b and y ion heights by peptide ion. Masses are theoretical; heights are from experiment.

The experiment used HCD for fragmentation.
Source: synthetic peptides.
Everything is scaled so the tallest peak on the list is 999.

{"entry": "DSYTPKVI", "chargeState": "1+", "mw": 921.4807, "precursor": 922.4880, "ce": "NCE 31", "ms2": [[203.066, 30, "b2"], [231.170, 40, "y2"], [359.265, 80, "y3"], [366.130, 130, "b3"], [456.318, 999, "y4"], [467.177, 160, "b4"], [557.366, 110, "y5"], [692.325, 30, "b6"], [720.429, 20, "y6"], [791.393, 450, "b7"], [807.461, 50, "y7"]]}

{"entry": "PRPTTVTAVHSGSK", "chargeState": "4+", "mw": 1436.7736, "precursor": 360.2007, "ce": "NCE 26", "ms2": [[147.113, 130, "y1"], [226.634, 100, "b4++"], [234.145, 60, "y2"], [254.161, 669, "b2"], [258.132, 310, "y5++"], [262.808, 30, "y8+++"], [277.158, 110, "b5++"], [291.166, 110, "y3"], [307.666, 310, "y6++"], [326.692, 20, "b6++"], [343.185, 410, "y7++"], [377.216, 60, "b7++"], [378.198, 649, "y4"], [393.709, 969, "y8++"], [395.547, 80, "y12+++"], [412.735, 30, "b8++"], [443.243, 120, "y9++"], [447.581, 80, "y13+++"], [452.262, 350, "b4"], [493.767, 20, "y10++"], [515.257, 799, "y5"], [544.291, 10, "y11++"], [553.309, 999, "b5"], [614.326, 619, "y6"], [652.378, 150, "b6"], [685.363, 400, "y7"], [753.425, 30, "b7"], [786.410, 360, "y8"], [824.462, 80, "b8"], [885.479, 30, "y9"]]}

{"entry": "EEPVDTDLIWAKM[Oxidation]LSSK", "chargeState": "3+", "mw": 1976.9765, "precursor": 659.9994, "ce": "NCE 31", "ms2": [[147.113, 73, "y1"], [234.145, 61, "y2"], [259.092, 244, "b2"], [321.177, 85, "y3"], [390.718, 24, "y7++"], [434.261, 24, "y4"], [483.758, 158, "y8++"], [540.299, 61, "y9++"], [581.296, 122, "y5"], [596.842, 146, "y10++"], [654.355, 73, "y11++"], [704.879, 256, "y12++"], [709.391, 146, "y6"], [762.392, 999, "y13++"], [780.428, 353, "y7"], [811.927, 463, "y14++"], [860.453, 621, "y15++"], [966.508, 536, "y8"], [1079.592, 146, "y9"], [1192.676, 24, "y10"], [1408.750, 12, "y12"], [1523.777, 12, "y13"]]}

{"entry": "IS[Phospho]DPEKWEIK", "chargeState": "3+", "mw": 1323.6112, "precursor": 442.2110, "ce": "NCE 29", "ms2": [[147.113, 410, "y1"], [260.197, 380, "y2"], [389.239, 90, "y3"], [396.117, 70, "b3"], [465.258, 999, "y7++"], [522.772, 60, "y8++"], [575.319, 250, "y4"], [703.414, 190, "y5"], [832.456, 150, "y6"], [929.509, 80, "y7"]]}

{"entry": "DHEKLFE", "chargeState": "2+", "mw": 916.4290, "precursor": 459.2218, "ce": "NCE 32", "ms2": [[148.060, 649, "y1"], [253.093, 999, "b2"], [295.129, 549, "y2"], [312.161, 40, "b5++"], [382.136, 380, "b3"], [385.695, 130, "b6++"], [401.708, 410, "y6++"], [510.231, 260, "b4"], [536.308, 140, "y4"], [623.315, 310, "b5"], [665.350, 190, "y5"], [770.383, 80, "b6"]]}

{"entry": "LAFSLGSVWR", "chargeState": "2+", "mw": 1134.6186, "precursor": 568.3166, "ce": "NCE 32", "ms2": [[175.119, 70, "y1"], [185.128, 390, "b2"], [332.197, 70, "b3"], [359.206, 30, "y6++"], [361.198, 70, "y2"], [419.229, 70, "b4"], [460.267, 50, "y3"], [476.256, 30, "y8++"], [532.313, 10, "b5"], [547.299, 140, "y4"], [604.320, 999, "y5"], [717.404, 460, "y6"], [804.436, 789, "y7"], [951.505, 619, "y8"], [1022.542, 200, "y9"]]}

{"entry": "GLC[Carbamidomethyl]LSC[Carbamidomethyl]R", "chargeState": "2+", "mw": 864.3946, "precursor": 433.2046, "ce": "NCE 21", "ms2": [[171.113, 220, "b2"], [175.119, 30, "y1"], [331.143, 330, "b3"], [335.150, 60, "y2"], [348.152, 999, "y5++"], [404.694, 40, "y6++"], [422.182, 529, "y3"], [444.228, 30, "b4"], [535.266, 549, "y4"], [695.296, 749, "y5"]]}

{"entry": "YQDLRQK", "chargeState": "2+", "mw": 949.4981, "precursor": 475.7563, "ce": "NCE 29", "ms2": [[147.113, 80, "y1"], [272.682, 50, "y4++"], [292.129, 320, "b2"], [394.225, 160, "y6++"], [544.357, 310, "y4"], [659.383, 999, "y5"], [787.442, 220, "y6"]]}

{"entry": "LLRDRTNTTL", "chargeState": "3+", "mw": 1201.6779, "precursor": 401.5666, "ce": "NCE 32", "ms2": [[132.102, 719, "y1"], [227.175, 50, "b2"], [233.150, 90, "y2"], [327.706, 130, "b5++"], [378.230, 100, "b6++"], [383.277, 40, "b3"], [435.251, 999, "b7++"], [448.240, 40, "y4"], [485.775, 380, "b8++"], [488.762, 20, "y8++"], [498.303, 150, "b4"], [536.299, 240, "b9++"], [755.452, 20, "b6"], [970.543, 20, "b8"]]}

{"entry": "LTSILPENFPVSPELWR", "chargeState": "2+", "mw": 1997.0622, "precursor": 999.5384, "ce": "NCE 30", "ms2": [[175.119, 60, "y1"], [215.139, 60, "b2"], [302.171, 110, "b3"], [361.198, 20, "y2"], [415.255, 170, "b4"], [474.282, 40, "y3"], [528.339, 30, "b5"], [700.378, 110, "y5"], [735.872, 110, "y12++"], [787.410, 90, "y6"], [792.414, 50, "y13++"], [886.478, 50, "y7"], [983.531, 490, "y8"], [1130.599, 100, "y9"], [1244.642, 90, "y10"], [1373.685, 50, "y11"], [1470.738, 999, "y12"], [1583.822, 90, "y13"]]}